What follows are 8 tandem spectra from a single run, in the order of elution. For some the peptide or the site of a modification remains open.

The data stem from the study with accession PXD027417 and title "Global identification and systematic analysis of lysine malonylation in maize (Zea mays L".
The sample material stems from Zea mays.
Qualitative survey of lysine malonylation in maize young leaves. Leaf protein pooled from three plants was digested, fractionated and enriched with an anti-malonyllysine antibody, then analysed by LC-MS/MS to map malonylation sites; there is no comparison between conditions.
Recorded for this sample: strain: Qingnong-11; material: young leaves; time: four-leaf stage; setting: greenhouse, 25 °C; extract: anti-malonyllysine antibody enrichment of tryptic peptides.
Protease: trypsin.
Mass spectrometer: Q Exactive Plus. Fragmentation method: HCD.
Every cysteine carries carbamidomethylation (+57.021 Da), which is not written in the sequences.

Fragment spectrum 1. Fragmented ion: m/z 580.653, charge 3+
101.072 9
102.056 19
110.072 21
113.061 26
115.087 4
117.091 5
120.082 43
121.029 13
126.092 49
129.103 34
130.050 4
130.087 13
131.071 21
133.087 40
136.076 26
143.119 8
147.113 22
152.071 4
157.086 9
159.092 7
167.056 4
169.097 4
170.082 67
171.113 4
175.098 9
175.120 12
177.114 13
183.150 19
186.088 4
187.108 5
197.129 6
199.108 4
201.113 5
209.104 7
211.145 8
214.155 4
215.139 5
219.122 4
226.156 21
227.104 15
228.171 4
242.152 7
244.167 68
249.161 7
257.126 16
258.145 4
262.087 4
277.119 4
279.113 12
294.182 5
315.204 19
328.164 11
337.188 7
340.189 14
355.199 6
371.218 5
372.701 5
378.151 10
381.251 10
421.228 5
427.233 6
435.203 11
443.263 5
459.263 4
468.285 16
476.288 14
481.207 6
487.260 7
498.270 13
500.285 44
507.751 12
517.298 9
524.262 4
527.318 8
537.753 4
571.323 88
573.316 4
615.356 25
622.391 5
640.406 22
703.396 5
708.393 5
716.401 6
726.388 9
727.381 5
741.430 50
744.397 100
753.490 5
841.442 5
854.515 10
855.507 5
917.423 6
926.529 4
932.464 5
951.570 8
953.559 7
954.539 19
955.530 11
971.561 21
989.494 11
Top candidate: KPELFEPLK(+86.00)AGQAPK at M+1
Posterior probability: 0.90
Other candidates: nothing close
Mods: malonylation on K9
Theoretical neutral mass: 1737.9301 Da
Observed mass: 1738.937 Da (M+1 peak)
Peak annotations:
- y1, 147.113
- y2, 244.167
- y3, 315.204
- y4, 443.263
- y5, 500.285
- y6, 571.323
- b2, 226.156
- b3, 355.199
- b4, 468.285
- b5, 615.356
- b6, 744.397
- b6^2, 372.701
- b7, 841.442
- b7^2, 421.228
- b8, 954.539
- y1-18, 129.103
- y1-17, 130.087
- b3-18, 337.188
- b3-18^2, 169.097
- b6-18, 726.388
- a6, 716.401
- a8, 926.529
- internal AGQ, 257.126
- internal AGQA, 328.164
- internal PEL, 340.189
- internal PELF, 487.260
- imm(Q), 101.072
- imm(E), 102.056
- imm(F), 120.082
- b6-18 13C, 727.381
- b8 13C, 955.530

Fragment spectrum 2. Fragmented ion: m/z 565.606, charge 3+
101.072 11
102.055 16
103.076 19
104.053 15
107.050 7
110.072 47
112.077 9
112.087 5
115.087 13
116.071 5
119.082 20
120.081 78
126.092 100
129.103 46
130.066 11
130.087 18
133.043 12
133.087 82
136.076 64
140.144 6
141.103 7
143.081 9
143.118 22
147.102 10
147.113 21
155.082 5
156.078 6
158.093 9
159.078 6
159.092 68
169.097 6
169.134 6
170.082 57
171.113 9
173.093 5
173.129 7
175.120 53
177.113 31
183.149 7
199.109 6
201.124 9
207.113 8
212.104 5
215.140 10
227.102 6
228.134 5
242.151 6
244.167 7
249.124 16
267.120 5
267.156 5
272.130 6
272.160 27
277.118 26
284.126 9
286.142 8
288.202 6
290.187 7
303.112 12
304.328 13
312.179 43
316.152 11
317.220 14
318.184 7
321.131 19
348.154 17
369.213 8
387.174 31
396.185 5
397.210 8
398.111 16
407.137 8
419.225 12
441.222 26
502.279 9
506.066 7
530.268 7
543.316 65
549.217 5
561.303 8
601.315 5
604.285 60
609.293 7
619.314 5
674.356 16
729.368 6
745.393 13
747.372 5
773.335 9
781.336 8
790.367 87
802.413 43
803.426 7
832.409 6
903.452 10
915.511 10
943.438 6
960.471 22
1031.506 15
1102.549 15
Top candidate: TK(+86.00)FEAAGIWYEHR at M+1
Posterior probability: 0.90
Other candidates: nothing close
Mods: malonylation on K2
Theoretical neutral mass: 1692.7896 Da
Observed mass: 1693.796 Da (M+1 peak)
Peak annotations:
- y1, 175.120
- y2, 312.179
- y3, 441.222
- y4, 604.285
- y5, 790.367
- y6, 903.452
- y7, 960.471
- y8, 1031.506
- y9, 1102.549
- b2, 316.152
- b7^2, 396.185
- y1-17, 158.093
- y7-17, 943.438
- b7-18^2, 387.174
- internal AGI, 242.151
- internal EAA, 272.130
- internal FEA, 348.154
- imm(E), 102.055
- imm(H), 110.072
- imm(R-17), 112.087
- imm(F), 120.081
- imm(Y), 136.076
- imm(W), 159.092

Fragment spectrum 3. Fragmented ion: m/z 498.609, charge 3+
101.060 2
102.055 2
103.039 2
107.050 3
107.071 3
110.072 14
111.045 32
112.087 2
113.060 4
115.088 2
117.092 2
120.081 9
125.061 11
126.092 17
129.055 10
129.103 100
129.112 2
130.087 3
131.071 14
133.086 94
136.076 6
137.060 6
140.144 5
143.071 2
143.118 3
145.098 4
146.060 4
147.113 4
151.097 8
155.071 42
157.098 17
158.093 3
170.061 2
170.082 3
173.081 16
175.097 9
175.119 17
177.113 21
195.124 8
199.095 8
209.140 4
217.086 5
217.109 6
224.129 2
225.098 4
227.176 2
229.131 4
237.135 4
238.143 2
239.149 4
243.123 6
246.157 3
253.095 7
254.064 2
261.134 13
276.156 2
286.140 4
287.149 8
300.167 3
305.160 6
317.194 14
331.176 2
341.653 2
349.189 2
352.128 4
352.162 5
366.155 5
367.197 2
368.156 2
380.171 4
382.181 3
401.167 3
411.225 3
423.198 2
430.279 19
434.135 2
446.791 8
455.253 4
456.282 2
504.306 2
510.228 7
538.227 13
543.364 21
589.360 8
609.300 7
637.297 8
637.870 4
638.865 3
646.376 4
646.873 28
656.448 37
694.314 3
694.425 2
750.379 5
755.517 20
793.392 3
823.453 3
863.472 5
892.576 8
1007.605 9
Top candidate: GVDK(+86.00)DHVLLLAAR at M+1
Posterior probability: 0.90
Other candidates: nothing close
Mods: malonylation on K4
Theoretical neutral mass: 1491.8045 Da
Observed mass: 1492.805 Da (M+1 peak)
Peak annotations:
- y1, 175.119
- y2, 246.157
- y3, 317.194
- y4, 430.279
- y5, 543.364
- y6, 656.448
- y7, 755.517
- y8, 892.576
- y8^2, 446.791
- y9, 1007.605
- y9^2, 504.306
- b2, 157.098
- y1-17, 158.093
- y2-17, 229.131
- y3-17, 300.167
- a2, 129.103
- internal DHV, 352.162
- imm(H), 110.072
- imm(R-17), 112.087
- imm(R), 129.112

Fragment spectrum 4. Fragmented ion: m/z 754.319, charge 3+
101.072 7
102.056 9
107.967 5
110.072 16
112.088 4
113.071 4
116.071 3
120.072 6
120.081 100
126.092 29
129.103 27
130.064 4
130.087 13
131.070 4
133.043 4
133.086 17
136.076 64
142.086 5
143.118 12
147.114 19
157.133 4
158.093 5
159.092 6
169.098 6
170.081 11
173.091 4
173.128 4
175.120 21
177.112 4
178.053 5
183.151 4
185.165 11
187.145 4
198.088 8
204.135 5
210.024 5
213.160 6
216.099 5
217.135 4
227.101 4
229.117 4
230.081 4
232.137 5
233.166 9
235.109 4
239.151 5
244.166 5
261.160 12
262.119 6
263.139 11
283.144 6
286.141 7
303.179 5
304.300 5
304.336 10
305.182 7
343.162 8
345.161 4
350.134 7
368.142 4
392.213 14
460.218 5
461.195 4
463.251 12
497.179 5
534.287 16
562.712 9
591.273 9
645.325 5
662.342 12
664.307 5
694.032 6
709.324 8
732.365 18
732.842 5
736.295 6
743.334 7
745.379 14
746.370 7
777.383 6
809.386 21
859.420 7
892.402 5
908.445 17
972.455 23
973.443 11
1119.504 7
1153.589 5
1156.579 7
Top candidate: K(+86.00)DGYN(+0.98)DFNTFYM(+15.99)QAASGTK
Posterior probability: 0.45
Other candidates: K(+86.00)DGYNDFN(+0.98)TFYM(+15.99)QAASGTK [0.35]
Observed mass: 2259.935 Da
Peak annotations under the best match:
- y1, 147.114
- y3, 305.182
- y4, 392.213
- y5, 463.251
- y5^2, 232.137
- y6, 534.287
- y7, 662.342
- y8, 809.386
- y9, 972.455
- y10, 1119.504
- y1-18, 129.103
- y1-17, 130.087
- y2-17^2, 116.071
- y7-17, 645.325
- y8-64, 745.379
- y9-64, 908.445
- y13-17^2, 732.842
- b9-18^2, 562.712
- internal ASG-18, 198.088
- internal ASG, 216.099
- imm(Q), 101.072
- imm(F), 120.081
- imm(Y), 136.076
- y8-64 13C, 746.370
- y9 13C, 973.443

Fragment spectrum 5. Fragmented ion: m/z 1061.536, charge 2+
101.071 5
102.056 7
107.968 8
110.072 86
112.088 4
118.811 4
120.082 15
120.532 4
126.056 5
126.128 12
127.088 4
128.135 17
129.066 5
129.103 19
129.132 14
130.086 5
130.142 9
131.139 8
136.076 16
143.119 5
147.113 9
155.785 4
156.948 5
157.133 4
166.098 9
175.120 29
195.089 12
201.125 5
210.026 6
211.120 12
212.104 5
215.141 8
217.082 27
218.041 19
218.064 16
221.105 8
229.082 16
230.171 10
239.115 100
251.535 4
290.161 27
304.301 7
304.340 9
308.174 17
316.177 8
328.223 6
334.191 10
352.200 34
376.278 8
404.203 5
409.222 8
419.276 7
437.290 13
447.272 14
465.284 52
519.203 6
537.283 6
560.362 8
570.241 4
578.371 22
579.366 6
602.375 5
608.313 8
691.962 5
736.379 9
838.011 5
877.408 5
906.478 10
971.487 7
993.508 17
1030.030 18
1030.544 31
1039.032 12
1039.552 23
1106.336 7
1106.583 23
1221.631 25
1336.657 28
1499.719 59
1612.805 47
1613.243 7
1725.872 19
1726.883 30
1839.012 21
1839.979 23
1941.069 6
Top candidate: HTLIIYDDLSK(+86.00)QAQAYR at M+1
Posterior probability: 0.90
Other candidates: nothing close
Mods: malonylation on K11
Theoretical neutral mass: 2120.0538 Da
Observed mass: 2121.057 Da (M+1 peak)
Peak annotations:
- y1, 175.120
- y3, 409.222
- y4, 537.283
- y5, 608.313
- y6, 736.379
- b2, 239.115
- b3, 352.200
- b4, 465.284
- b5, 578.371
- b8, 971.487
- b2-18, 221.105
- b3-18, 334.191
- b4-18, 447.272
- b5-18, 560.362
- a2, 211.120
- a4, 437.290
- internal TLI, 328.223
- imm(Q), 101.071
- imm(H), 110.072
- imm(R-17), 112.088
- imm(Y), 136.076
- b5 13C, 579.366

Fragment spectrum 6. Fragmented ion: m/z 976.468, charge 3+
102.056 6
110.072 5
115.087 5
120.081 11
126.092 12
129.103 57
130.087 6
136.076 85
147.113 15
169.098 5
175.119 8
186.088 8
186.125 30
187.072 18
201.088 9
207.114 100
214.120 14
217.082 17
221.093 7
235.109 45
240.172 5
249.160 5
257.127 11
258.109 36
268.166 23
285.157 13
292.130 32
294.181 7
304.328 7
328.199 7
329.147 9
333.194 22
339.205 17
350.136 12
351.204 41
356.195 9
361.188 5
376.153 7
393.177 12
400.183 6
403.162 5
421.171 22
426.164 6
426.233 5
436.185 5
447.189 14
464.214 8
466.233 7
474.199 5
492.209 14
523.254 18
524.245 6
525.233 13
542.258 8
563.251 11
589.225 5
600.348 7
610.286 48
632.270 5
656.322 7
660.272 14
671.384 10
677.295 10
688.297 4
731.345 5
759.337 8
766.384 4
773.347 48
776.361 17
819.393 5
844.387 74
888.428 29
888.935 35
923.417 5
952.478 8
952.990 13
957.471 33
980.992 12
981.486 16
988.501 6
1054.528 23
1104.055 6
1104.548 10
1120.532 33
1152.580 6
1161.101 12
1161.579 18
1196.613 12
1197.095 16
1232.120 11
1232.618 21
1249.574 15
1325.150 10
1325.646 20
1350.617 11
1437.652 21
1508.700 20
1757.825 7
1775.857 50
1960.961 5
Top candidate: AYGEAANVFGKPK(+86.00)ASTEYIAYSGDGFK
Posterior probability: 0.70
Other candidates: AYGEAANVFGK(+86.00)PKASTEYIAYSGDGFK [0.20]
Observed mass: 2926.382 Da
Peak annotations under the best match:
- y1, 147.113
- y2, 294.181
- y3, 351.204
- y4, 466.233
- y5, 523.254
- y6, 610.286
- y7, 773.347
- y8, 844.387
- y9, 957.471
- y10, 1120.532
- y11, 1249.574
- y12, 1350.617
- y13, 1437.652
- y14, 1508.700
- b2, 235.109
- b3, 292.130
- b4, 421.171
- b5, 492.209
- b6, 563.251
- b7, 677.295
- b8, 776.361
- b9, 923.417
- y1-18, 129.103
- y1-17, 130.087
- y3-18, 333.194
- b4-18, 403.162
- b5-18, 474.199
- b7-17, 660.272
- b8-17, 759.337
- a2, 207.114
- a4, 393.177
- a5, 464.214
- internal AN, 186.088
- internal GK, 186.125
- internal GE, 187.072
- internal EA, 201.088
- internal NV, 214.120
- internal YG, 221.093
- internal AAN, 257.127
- internal GEA, 258.109
- internal ANV, 285.157
- internal GEAA, 329.147
- internal YGE, 350.136
- internal AANV, 356.195
- internal NVF, 361.188
- imm(E), 102.056
- imm(F), 120.081
- imm(Y), 136.076

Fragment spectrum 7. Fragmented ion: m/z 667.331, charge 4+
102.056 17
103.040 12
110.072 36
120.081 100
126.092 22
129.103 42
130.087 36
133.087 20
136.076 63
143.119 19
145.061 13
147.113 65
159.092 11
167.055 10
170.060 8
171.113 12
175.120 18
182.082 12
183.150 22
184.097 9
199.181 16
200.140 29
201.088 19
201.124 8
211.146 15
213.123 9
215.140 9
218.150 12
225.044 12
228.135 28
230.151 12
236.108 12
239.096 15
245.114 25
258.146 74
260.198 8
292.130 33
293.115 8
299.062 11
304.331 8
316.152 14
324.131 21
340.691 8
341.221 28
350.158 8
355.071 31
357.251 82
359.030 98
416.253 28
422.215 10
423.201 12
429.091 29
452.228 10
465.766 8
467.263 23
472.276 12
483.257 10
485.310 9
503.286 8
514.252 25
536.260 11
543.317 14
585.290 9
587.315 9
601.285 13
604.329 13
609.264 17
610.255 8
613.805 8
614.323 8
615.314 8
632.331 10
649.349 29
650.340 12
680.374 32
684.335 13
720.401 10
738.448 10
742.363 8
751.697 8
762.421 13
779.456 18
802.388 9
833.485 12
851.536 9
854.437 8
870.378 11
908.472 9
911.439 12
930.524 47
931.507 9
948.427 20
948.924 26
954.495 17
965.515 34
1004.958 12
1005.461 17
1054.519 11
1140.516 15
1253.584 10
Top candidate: SGIIGK(+86.00)GHNIFDDGGFGEVHADPIK
Posterior probability: 0.90
Other candidates: nothing close
Mods: malonylation on K6
Theoretical neutral mass: 2665.2772 Da
Observed mass: 2665.295 Da
Peak annotations:
- y1, 147.113
- y2, 260.198
- y3, 357.251
- y4, 472.276
- y5, 543.317
- y6, 680.374
- y6^2, 340.691
- y9, 965.515
- y9^2, 483.257
- b2, 145.061
- b3, 258.146
- y1-18, 129.103
- y1-17, 130.087
- y7-17, 762.421
- a3, 230.151
- internal HAD, 324.131
- internal GIIG, 341.221
- internal GHNI, 422.215
- internal GEVH, 423.201
- imm(E), 102.056
- imm(H), 110.072
- imm(F), 120.081

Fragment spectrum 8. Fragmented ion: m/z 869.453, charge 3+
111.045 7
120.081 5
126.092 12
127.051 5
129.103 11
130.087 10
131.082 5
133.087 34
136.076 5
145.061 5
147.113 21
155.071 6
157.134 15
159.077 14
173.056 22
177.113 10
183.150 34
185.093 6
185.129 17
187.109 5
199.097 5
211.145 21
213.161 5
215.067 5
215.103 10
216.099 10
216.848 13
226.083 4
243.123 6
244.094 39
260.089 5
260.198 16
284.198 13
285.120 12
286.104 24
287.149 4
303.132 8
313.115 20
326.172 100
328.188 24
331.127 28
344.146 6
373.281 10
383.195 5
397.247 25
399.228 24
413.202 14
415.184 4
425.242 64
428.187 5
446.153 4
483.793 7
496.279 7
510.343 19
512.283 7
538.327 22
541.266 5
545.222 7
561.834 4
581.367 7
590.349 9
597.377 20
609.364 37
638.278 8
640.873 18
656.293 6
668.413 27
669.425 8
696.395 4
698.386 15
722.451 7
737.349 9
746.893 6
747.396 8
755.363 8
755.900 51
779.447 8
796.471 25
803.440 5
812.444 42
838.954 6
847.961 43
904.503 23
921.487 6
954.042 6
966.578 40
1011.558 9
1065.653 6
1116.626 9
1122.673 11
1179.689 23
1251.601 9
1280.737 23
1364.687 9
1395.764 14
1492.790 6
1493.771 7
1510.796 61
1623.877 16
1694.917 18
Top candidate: GDASPLDVIAIN(+0.98)DTGGVK(+86.00)QASHLLK
Posterior probability: 0.55
Other candidates: GDASPLDVIAINDTGGVK(+86.00)QASHLLK at M+1 [0.30]; GDASPLDVIAINDTGGVK(+86.00)Q(+0.98)ASHLLK [0.05]
Observed mass: 2605.337 Da
Peak annotations under the best match:
- y1, 147.113
- y2, 260.198
- y3, 373.281
- y4, 510.343
- y5, 597.377
- y6, 668.413
- y7, 796.471
- b2, 173.056
- b3, 244.094
- b4, 331.127
- b6, 541.266
- b7, 656.293
- b8, 755.363
- y1-18, 129.103
- y1-17, 130.087
- y7-17, 779.447
- b3-18, 226.083
- b4-18, 313.115
- b7-18, 638.278
- b8-18, 737.349
- a2, 145.061
- a3, 216.099
- a4, 303.132
- internal VIA, 284.198
- internal PLD, 326.172
- internal LDV, 328.188
- internal IN(+0.98)D, 344.146
- internal DVIA, 399.228
- internal SPLD, 413.202
- internal AIN(+0.98)D, 415.184
- internal PLDV, 425.242
- internal PLDVI, 538.327
- internal PLDVIA, 609.364
- y6 13C, 669.425